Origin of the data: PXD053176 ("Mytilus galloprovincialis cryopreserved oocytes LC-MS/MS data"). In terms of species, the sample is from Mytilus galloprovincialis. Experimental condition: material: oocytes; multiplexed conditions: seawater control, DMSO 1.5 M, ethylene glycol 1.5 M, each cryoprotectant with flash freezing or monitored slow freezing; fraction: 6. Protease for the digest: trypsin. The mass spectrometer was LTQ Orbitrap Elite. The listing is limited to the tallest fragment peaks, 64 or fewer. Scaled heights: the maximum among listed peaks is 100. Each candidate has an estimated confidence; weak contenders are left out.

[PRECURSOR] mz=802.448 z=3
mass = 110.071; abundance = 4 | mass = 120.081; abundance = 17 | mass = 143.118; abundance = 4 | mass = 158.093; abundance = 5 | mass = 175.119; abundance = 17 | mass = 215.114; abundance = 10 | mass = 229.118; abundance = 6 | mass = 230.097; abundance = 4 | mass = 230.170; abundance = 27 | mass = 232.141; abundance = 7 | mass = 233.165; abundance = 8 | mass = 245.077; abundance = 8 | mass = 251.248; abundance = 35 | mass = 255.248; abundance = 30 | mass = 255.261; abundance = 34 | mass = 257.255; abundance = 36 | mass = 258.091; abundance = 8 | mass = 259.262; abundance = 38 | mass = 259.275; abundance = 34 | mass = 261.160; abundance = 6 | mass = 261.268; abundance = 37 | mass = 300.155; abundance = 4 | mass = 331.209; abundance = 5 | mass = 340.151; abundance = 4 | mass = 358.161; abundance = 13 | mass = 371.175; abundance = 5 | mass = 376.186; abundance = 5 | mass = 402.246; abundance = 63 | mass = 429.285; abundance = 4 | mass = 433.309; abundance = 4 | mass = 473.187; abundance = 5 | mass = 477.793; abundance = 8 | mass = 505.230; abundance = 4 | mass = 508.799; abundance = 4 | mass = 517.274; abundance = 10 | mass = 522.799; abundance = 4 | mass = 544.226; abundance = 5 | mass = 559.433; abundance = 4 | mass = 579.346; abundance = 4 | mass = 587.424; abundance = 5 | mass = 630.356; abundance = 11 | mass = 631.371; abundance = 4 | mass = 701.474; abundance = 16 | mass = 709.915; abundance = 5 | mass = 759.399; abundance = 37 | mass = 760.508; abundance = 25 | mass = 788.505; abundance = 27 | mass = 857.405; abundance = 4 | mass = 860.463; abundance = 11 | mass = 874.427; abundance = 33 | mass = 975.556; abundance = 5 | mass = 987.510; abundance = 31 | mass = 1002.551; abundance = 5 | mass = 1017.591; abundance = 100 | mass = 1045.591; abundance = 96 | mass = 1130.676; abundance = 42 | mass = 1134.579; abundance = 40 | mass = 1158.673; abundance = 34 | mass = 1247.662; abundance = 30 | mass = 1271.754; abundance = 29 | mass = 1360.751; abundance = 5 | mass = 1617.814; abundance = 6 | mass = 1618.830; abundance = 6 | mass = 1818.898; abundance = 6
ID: (+229.16)-K(+229.16)NSPC(+57.02)ILFIDEIDAVGR - 99%
Calculated mass: 2404.3190 Da; Explained intensity: 73%; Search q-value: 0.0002; Protein: AFG3 family protein (MGAL_10B040840, A0A8B6DJM9); Protein's organism: Mytilus galloprovincialis; Precursor neutral mass: 2404.322 Da; Residues whose order the peaks leave open: P4-C5
Annotated peaks: a5 = 1017.591; b5 = 1045.591; y4 = 402.246; a6 = 1130.676; y10 = 1134.579; y7 = 759.399; b6 = 1158.673; y8 = 874.427; y9 = 987.510; y11 = 1247.662; b7 = 1271.754; cleaved tag = 230.170; b3 = 788.505; a3 = 760.508; y1 = 175.119; imm F = 120.081; b2 = 701.474; internal IDE = 358.161; y6 = 630.356; y5 = 517.274; y2-NH3 = 215.114; internal PC(+57.02) = 258.091; internal LF-CO = 233.165; internal DE = 245.077; y2 = 232.141; y14 isotope = 1618.830; internal LF = 261.160; y14 = 1617.814; internal ID = 229.118; y16 = 1818.898; internal DEID = 473.187; internal PC(+57.02)I = 371.175; y1-NH3 = 158.093; y3 = 331.209; y12 = 1360.751; b1 = 587.424; internal FID = 376.186; b13 2+ = 1002.551; b8 2+ = 709.915; internal IDA = 300.155; a1 = 559.433; internal IDE-H2O = 340.151; y8-NH3 = 857.405; internal PC(+57.02)-CO = 230.097; internal FIDE = 505.230